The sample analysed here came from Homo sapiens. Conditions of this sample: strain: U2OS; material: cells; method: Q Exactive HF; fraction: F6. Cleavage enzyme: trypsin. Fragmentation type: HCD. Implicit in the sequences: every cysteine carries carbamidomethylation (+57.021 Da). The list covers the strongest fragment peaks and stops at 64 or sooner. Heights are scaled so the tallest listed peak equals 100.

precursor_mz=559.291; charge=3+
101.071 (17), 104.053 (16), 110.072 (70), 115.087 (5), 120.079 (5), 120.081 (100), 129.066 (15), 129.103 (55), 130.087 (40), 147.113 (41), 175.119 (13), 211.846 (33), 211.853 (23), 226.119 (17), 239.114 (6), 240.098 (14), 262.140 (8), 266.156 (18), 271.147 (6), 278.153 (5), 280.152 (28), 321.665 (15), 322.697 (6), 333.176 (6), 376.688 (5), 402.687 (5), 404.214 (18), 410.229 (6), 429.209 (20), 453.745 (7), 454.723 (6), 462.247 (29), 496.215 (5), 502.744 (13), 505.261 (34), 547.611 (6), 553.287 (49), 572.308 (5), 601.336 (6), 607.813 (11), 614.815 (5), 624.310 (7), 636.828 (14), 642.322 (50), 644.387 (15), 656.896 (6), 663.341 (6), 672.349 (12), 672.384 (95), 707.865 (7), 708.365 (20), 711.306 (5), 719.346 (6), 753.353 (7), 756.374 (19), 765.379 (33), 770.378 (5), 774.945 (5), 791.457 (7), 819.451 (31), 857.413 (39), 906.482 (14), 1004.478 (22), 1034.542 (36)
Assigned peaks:
imm. F 120.08
b6 672.38
imm. H 110.07
y1-H2O 129.10
y6 642.32
precursor-H2O^3 553.29
y1 147.11
y1-NH3 130.09
y8 857.41
b9 1034.54
y5 505.26
b14^2 765.38
b7 819.45
b4 462.25
b5^2 280.15
y9 1004.48
y8^2 429.21
b14-H2O^2 756.37
y4 404.21
imm. Q 101.07
a6 644.39
y6^2 321.67
b11^2 636.83
b8 906.48
y9^2 502.74
b12^2 672.35
y11^2 607.81
y2 262.14
b13^2 707.87
y6-H2O 624.31
a7 791.46
y7-NH3 753.35
b8^2 453.75
b12-H2O^2 663.34
b7^2 410.23
int(HT) 239.11
b5-H2O^2 271.15
y3 333.18
y7 770.38
y7-H2O^2 376.69
Plausible peptides:
- FRASPLFSQHTAADK | very strong
Mods: none; Theoretical neutral mass: 1674.8478 Da; Intensity explained: 80%; Protein's organism: Homo sapiens; Neutral mass: 1674.851 Da